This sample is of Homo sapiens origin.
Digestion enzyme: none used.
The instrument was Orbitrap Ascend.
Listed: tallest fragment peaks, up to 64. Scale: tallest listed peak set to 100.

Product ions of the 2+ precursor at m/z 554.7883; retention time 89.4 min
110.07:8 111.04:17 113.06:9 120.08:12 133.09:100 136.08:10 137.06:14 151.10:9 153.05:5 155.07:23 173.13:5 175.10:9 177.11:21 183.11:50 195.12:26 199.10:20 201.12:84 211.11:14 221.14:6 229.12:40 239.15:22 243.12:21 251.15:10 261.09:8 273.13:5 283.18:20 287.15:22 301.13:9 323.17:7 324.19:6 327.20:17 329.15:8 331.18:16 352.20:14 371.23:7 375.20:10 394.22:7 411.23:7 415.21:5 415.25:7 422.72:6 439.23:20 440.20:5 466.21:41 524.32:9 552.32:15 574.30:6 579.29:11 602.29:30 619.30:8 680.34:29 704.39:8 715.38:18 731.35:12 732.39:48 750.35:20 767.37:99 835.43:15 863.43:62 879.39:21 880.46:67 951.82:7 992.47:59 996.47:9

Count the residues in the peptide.
Its length is 9 residues.

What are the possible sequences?
#1 EVISTLHYF	99%

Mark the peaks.
y2 (329.15), y3 (466.21), y4 (579.29), y5 (680.34), y6 (767.37), y7 (880.46), b2 (229.12), b2-H2O (211.11), b3-H2O (324.19), a2 (201.12), internal TLH (352.20), internal ISTL (415.25), internal STLH (439.23), imm H (110.07), imm F (120.08), imm Y (136.08)

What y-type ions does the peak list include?
y2, y3, y4, y5, y6 and y7.

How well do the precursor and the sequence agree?
The calculated m/z comes out at 554.7873, for an error of +1.8 ppm.

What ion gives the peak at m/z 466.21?
The peak at m/z 466.21 belongs to y3, i.e. the last 3 residues (HYF), charge 1+.